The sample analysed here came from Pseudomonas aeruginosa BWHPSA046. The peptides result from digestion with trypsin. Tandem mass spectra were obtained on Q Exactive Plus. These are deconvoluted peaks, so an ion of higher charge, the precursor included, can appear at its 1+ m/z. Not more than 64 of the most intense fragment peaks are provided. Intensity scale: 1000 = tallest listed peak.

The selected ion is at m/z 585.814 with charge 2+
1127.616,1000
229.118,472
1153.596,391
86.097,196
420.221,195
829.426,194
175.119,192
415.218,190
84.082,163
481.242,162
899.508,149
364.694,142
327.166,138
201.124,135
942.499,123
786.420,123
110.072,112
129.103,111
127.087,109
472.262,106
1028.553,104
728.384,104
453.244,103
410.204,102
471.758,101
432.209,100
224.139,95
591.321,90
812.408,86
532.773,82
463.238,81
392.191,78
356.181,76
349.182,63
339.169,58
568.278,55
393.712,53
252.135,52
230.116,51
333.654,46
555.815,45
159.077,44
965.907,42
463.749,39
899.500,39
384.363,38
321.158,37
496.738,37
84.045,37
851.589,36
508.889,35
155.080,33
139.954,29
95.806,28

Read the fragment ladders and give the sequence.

At charge 2+, a precursor m/z of 585.814 gives a neutral mass of 1169.613 Da.

y series, read from the C-terminus, starting from water plus a proton (19.018):
y1 175.119: +156.101 = R
y3 349.182: +174.063 = tentatively S + S
y4 420.221: +71.039 = A
y5 591.321: +171.100 = K(+43.01)
y6 728.384: +137.063 = H
y7 829.426: +101.042 = T
End of the y ladder to MH+: 341.19 = residues not identified by this step

So far the sequence reads [341.19 Da]THK[Carbamyl]A[174.063 Da]R, with masses in place of the unread parts.

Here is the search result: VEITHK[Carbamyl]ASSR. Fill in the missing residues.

- VEI: calculated 341.195, observed 341.19
- SS: calculated 174.064, observed 174.063
Total: 1169.615 Da calculated, 1169.613 Da from the precursor.

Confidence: highly likely
Peak labels:
ion	m/z
b2	229.118
imm. L/I	86.097
y4	420.221
y7	829.426
y1	175.119
y7++	415.218
EITH internal	481.242
y6++	364.694
a2	201.124
imm. H	110.072
y8++ 13C	472.262
y6	728.384
y8++	471.758
y5	591.321
y7-NH3	812.408
y6-NH3++	356.181
y3	349.182
imm. E-H2O	84.045